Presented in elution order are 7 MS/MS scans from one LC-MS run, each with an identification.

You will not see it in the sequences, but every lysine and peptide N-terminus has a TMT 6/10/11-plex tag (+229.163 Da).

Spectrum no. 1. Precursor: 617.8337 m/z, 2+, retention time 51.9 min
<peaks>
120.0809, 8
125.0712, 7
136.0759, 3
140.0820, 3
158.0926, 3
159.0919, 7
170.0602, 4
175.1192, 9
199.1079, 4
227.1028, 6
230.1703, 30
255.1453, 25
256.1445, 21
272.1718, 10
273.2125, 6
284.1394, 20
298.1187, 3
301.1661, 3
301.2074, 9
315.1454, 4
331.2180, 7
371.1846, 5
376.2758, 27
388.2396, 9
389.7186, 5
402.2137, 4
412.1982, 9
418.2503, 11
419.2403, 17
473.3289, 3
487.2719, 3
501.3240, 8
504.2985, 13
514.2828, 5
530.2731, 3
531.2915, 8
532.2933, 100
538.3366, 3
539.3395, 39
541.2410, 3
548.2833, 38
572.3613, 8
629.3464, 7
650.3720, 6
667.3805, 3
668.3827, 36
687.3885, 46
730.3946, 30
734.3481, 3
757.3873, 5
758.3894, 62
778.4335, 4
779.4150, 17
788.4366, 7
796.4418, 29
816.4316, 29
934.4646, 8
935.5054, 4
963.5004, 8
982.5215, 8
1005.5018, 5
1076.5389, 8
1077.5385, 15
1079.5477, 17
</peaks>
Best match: ASLADEFPR, probability 0.99
Modifications: only the fixed ones; Explained intensity: 34%; Cleavages seen: 8 of 8
Assigned peaks: Imm-F at 120.0809, y1-NH3 at 158.0926, y1 at 175.1192, intact tag at 230.1703, y2-NH3 at 255.1453, y2 at 272.1718, a1 at 273.2125, b1 at 301.2074, b2 at 388.2396, y3-NH3 at 402.2137, y3 at 419.2403, a3 at 473.3289, b3 at 501.3240, y4-H2O at 530.2731, y4 at 548.2833, b4 at 572.3613, b5 at 687.3885, y6 at 734.3481, a6 at 788.4366, b6 at 816.4316, y8 at 934.4646, a7 at 935.5054, b7 at 963.5004

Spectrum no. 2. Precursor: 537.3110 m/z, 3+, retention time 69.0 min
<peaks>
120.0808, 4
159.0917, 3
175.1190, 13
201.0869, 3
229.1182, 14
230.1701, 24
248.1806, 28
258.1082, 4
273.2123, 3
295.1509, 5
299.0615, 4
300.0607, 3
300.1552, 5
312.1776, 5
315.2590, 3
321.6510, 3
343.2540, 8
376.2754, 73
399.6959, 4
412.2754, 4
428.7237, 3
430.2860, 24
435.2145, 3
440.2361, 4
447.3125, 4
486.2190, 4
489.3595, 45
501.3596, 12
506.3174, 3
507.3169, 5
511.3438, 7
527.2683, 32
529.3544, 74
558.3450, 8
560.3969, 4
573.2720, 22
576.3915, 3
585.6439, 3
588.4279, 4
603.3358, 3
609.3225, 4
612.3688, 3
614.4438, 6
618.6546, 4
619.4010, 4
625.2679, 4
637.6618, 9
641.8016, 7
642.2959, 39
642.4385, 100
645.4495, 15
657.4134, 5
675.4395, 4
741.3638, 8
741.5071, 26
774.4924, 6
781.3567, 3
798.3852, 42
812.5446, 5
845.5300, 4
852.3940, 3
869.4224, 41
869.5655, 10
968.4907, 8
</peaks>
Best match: LSVLVAGVDSQHR, probability 0.99
Modifications: only the fixed ones; Explained intensity: 62%; Cleavages seen: 12 of 12
Assigned peaks: y1 at 175.1190, intact tag at 230.1701, y2-NH3 at 295.1509, y2 at 312.1776, a1 at 315.2590, y5++ at 321.6510, b1 at 343.2540, y7++ at 399.6959, b2-H2O at 412.2754, b2 at 430.2860, y8++ at 435.2145, y3 at 440.2361, a3 at 501.3596, b3-H2O at 511.3438, y4 at 527.2683, b3 at 529.3544, a4 at 614.4438, y5-NH3 at 625.2679, y5 at 642.2959, b4 at 642.4385, y6 at 741.3638, b5 at 741.5071, y7-NH3 at 781.3567, y7 at 798.3852, b6 at 812.5446, y8-NH3 at 852.3940, y8 at 869.4224, b7 at 869.5655, y9 at 968.4907

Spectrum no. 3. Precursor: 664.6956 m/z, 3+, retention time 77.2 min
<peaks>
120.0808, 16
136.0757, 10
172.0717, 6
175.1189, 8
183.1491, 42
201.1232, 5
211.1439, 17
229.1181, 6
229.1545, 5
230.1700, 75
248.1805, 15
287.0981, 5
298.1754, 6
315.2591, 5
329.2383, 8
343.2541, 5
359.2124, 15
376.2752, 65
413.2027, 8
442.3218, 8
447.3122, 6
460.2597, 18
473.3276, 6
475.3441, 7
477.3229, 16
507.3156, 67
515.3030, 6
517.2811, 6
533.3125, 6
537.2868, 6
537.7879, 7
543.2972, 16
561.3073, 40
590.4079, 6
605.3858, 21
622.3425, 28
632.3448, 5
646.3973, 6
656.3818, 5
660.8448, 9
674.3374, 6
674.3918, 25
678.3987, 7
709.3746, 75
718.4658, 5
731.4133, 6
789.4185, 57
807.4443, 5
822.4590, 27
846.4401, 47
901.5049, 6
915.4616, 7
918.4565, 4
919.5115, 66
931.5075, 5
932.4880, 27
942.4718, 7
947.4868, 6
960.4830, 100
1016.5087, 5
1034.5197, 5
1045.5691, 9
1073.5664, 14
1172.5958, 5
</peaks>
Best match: ETTLDGNLPLSDMK, probability 0.99
Modifications: only the fixed ones; Explained intensity: 78%; Cleavages seen: 13 of 13
Assigned peaks: int. GN at 172.0717, int. LP-CO at 183.1491, int. LS at 201.1232, int. LP at 211.1439, int. LD at 229.1181, intact tag at 230.1700, int. DGN at 287.0981, int. PLS at 298.1754, b1 at 359.2124, y1 at 376.2752, int. PLSD at 413.2027, b2 at 460.2597, y2 at 507.3156, a3 at 533.3125, b3-H2O at 543.2972, b3 at 561.3073, y3 at 622.3425, a4 at 646.3973, b4-H2O at 656.3818, b4 at 674.3918, y4 at 709.3746, b5 at 789.4185, y5 at 822.4590, b6 at 846.4401, y6-H2O at 901.5049, y6 at 919.5115, a7 at 932.4880, b7-H2O at 942.4718, b7 at 960.4830, a8 at 1045.5691, b8 at 1073.5664

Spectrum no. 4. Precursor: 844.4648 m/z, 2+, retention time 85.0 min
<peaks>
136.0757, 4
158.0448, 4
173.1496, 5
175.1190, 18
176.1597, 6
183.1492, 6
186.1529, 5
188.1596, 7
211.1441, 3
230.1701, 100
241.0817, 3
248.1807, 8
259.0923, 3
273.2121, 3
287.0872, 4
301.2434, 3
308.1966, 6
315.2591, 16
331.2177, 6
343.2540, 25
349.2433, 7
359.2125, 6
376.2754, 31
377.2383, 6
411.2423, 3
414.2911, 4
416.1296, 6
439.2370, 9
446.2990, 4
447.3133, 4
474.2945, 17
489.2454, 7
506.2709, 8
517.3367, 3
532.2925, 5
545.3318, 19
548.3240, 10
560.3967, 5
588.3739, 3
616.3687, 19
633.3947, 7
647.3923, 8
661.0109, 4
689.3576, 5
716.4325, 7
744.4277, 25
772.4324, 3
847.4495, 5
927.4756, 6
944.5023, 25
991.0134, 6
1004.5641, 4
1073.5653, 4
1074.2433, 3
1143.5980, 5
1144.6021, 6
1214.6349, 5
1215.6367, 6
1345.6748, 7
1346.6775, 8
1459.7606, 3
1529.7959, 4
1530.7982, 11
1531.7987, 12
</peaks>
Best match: LMAAQPPIMPAYR, probability 0.99
Modifications: only the fixed ones; Explained intensity: 61%; Cleavages seen: 8 of 12
Assigned peaks: Imm-Y at 136.0757, y1 at 175.1190, intact tag at 230.1701, int. PPI at 308.1966, a1 at 315.2591, b1 at 343.2540, int. PPIM at 439.2370, a2 at 446.2990, b2 at 474.2945, y4-NH3 at 489.2454, y4 at 506.2709, a3 at 517.3367, b3 at 545.3318, a4 at 588.3739, b4 at 616.3687, a5 at 716.4325, b5 at 744.4277, y7 at 847.4495, y8-NH3 at 927.4756, y8 at 944.5023, y10 at 1143.5980, y10 isotope at 1144.6021, y11 at 1214.6349, y11 isotope at 1215.6367, y12 at 1345.6748, y12 isotope at 1346.6775

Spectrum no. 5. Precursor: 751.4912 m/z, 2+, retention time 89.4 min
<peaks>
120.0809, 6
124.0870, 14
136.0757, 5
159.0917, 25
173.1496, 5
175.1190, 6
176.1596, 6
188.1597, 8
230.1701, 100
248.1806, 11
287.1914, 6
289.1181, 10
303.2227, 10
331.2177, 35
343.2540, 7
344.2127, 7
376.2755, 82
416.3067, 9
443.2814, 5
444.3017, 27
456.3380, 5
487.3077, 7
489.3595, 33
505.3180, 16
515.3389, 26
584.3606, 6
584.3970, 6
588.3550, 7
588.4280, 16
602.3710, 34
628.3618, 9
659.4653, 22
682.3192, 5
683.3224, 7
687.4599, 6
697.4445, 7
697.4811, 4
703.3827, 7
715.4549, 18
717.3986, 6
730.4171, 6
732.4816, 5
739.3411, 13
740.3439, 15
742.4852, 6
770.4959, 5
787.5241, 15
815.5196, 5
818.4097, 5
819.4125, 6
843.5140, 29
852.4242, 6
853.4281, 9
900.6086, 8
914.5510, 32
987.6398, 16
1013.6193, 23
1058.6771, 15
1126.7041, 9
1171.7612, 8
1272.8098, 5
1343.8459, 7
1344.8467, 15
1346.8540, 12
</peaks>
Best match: TIASLQAVIK, probability 0.99
Modifications: only the fixed ones; Explained intensity: 66%; Cleavages seen: 9 of 9
Assigned peaks: intact tag at 230.1701, a1 at 303.2227, b1 at 331.2177, y1 at 376.2755, a2 at 416.3067, b2 at 444.3017, y2 at 489.3595, b3 at 515.3389, b4-H2O at 584.3606, y3 at 588.4280, b4 at 602.3710, y4 at 659.4653, a5 at 687.4599, b5-H2O at 697.4445, b5 at 715.4549, precursor-H2O++ at 742.4852, y5-NH3 at 770.4959, y5 at 787.5241, a6 at 815.5196, b6 at 843.5140, y6 at 900.6086, b7 at 914.5510, y7 at 987.6398, b8 at 1013.6193, y8 at 1058.6771, b9 at 1126.7041, y9 at 1171.7612

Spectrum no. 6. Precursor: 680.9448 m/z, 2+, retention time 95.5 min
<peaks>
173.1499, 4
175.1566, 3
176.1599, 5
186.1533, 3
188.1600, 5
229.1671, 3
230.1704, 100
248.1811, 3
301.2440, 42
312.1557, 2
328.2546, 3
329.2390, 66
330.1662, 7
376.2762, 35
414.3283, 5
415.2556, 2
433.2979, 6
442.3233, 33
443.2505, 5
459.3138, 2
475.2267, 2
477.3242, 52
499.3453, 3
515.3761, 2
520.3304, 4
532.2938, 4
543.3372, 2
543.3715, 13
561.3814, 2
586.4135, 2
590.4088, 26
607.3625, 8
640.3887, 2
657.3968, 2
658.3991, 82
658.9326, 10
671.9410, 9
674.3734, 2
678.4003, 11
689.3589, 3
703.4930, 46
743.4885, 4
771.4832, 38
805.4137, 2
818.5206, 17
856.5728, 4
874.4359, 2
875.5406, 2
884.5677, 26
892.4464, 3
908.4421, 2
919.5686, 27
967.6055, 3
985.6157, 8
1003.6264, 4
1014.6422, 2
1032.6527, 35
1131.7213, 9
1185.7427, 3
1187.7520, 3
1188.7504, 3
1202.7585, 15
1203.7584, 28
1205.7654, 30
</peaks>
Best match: VLTDLITK, probability 0.99
Modifications: only the fixed ones; Explained intensity: 78%; Cleavages seen: 7 of 7
Assigned peaks: intact tag at 230.1704, a1 at 301.2440, int. LTD-H2O at 312.1557, b1 at 329.2390, int. LTD at 330.1662, y1 at 376.2762, a2 at 414.3283, b2 at 442.3233, int. LTDL at 443.2505, y2-H2O at 459.3138, y2 at 477.3242, a3 at 515.3761, b3 at 543.3715, y3 at 590.4088, b4-H2O at 640.3887, b4 at 658.3991, precursor-H2O++ at 671.9410, y4 at 703.4930, a5 at 743.4885, b5 at 771.4832, y5 at 818.5206, a6 at 856.5728, b6 at 884.5677, y6 at 919.5686, b7-H2O at 967.6055, b7 at 985.6157, y7-H2O at 1014.6422, y7 at 1032.6527

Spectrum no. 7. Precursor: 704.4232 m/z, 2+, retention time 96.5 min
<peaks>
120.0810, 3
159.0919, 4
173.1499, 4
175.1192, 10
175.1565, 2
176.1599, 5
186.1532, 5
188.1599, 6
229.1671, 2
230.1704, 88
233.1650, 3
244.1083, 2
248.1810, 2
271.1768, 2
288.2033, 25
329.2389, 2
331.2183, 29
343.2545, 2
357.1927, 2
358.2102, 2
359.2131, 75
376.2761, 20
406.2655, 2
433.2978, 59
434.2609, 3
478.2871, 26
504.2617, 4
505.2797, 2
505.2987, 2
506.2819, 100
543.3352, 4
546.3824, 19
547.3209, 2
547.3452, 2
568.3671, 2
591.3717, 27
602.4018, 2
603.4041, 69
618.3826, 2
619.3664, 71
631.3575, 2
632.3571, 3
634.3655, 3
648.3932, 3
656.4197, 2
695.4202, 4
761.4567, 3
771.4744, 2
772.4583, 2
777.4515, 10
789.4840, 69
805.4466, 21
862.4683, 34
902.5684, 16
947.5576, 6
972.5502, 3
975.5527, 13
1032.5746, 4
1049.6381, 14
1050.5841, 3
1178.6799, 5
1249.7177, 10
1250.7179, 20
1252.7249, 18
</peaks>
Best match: EFIWGIGK, probability 0.99
Modifications: only the fixed ones; Explained intensity: 82%; Cleavages seen: 7 of 7
Assigned peaks: Imm-F at 120.0810, Imm-W at 159.0919, intact tag at 230.1704, int. WG at 244.1083, a1 at 331.2183, int. IWG at 357.1927, b1 at 359.2131, y1 at 376.2761, y2 at 433.2978, a2 at 478.2871, int. FIWG at 504.2617, b2 at 506.2819, y3 at 546.3824, a3 at 591.3717, y4 at 603.4041, b3 at 619.3664, precursor-H2O++ at 695.4202, y5-NH3 at 772.4583, a4 at 777.4515, y5 at 789.4840, b4 at 805.4466, b5 at 862.4683, y6 at 902.5684, a6 at 947.5576, b6 at 975.5527, b7 at 1032.5746, y7 at 1049.6381

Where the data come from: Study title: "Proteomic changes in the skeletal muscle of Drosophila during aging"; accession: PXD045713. The sample material stems from Drosophila melanogaster. The study asks how the skeletal muscle proteome of Drosophila changes with age, as part of work on the ubiquitin-conjugating enzyme UBE2D/eff in proteostasis. Thoraces from young (1-week) and old (8-week) male w1118 flies (5 biological replicates each) were TMT-labelled, pooled and fractionated, so every run holds all samples. Conditions of this sample: run type: fraction series; strain: w1118; material: thorax (skeletal muscle), male; mixed conditions: age 1 week and 8 weeks; fraction: 11. Digestion of the proteins employed trypsin. Instrument used: Orbitrap Fusion. Fragmentation used: HCD.